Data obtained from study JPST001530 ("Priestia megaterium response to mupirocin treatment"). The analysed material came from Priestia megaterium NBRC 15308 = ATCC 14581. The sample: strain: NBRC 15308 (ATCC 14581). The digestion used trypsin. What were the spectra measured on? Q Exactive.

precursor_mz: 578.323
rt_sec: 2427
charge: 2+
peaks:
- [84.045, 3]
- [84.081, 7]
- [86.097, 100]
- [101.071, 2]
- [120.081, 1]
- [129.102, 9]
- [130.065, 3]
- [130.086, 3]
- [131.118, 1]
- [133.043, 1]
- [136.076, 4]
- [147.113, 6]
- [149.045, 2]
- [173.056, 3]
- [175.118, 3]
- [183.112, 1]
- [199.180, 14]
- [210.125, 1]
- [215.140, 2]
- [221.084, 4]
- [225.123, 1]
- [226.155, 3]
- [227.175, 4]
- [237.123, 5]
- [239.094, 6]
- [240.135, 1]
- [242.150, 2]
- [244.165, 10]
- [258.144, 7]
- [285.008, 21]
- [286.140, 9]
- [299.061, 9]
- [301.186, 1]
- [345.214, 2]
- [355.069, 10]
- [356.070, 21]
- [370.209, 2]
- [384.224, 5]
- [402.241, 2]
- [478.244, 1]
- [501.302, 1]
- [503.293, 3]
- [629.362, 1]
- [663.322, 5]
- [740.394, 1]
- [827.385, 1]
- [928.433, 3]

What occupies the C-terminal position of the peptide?
Lysine [K].

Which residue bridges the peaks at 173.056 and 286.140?
The distance between the peaks is 113.084, which fits the residue mass of leucine or isoleucine (L/I), 113.084.

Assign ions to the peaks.
147.113	y1 +K
244.165	y2 +P
345.214	y3 +T
501.302	y5 +VG
629.362	y6 +Q
173.056	b2 +DG
286.140	b3 +I
129.102	y1-18
130.086	y1-17
226.155	y2-18
384.224	y4-18
242.150	y5-18^2
740.394	y7-17
370.209	y7-18^2
258.144	a3
199.180	internal-II-28
227.175	internal-II
84.045	Q-17 immonium
84.081	K-17 immonium
86.097	L/I immonium
101.071	Q immonium

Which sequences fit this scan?
DGIIQQVGTPK - secure, 99%

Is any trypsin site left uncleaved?
The peptide contains none.

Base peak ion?
m/z 86.097 is assigned as L/I immonium, that is, the immonium ion of leucine or isoleucine.